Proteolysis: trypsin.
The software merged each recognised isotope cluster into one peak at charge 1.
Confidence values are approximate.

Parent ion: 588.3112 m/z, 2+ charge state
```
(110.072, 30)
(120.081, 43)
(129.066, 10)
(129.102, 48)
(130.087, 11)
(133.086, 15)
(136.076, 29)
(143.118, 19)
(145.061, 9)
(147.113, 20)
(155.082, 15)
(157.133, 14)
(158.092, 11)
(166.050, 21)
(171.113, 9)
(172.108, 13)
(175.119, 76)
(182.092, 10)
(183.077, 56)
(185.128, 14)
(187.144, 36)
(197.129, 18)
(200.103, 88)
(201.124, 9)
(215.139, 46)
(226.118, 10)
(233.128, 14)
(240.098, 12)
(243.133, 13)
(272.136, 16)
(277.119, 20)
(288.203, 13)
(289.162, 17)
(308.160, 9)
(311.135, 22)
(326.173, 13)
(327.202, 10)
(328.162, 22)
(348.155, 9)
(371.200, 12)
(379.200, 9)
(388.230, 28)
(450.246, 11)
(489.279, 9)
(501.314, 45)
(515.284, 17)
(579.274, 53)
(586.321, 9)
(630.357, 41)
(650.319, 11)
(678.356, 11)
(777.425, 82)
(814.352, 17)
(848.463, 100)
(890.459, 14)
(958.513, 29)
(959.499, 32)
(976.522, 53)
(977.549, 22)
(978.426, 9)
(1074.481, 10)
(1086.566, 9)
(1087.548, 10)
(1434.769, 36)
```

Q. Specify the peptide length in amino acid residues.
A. 10 residues.

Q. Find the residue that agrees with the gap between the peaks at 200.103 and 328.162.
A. Peak-to-peak difference 128.059; matches glutamine (Q), residue mass 128.059.

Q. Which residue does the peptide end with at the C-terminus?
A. It is arginine (R).

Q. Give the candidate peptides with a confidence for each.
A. AQQAFEIVNR
Reliability: almost certain, 99%

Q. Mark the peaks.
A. 120.081 is F immonium, 158.092 is y1-NH3, 172.108 is a2, 175.119 is y1, 182.092 is b2-H2O, 183.077 is b2-NH3, 200.103 is b2, 215.139 is int EI-CO, 243.133 is int EI, 272.136 is y2-NH3, 277.119 is int FE, 289.162 is y2, 311.135 is b3-NH3, 327.202 is int IVN, 328.162 is b3, 348.155 is int AFE, 371.200 is y3-NH3, 388.230 is y3, 501.314 is y4, 630.357 is y5, 777.425 is y6, 848.463 is y7, 958.513 is y8-H2O, 959.499 is y8-NH3, 976.522 is y8, 1086.566 is y9-H2O, 1087.548 is y9-NH3

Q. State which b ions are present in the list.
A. b2 and b3.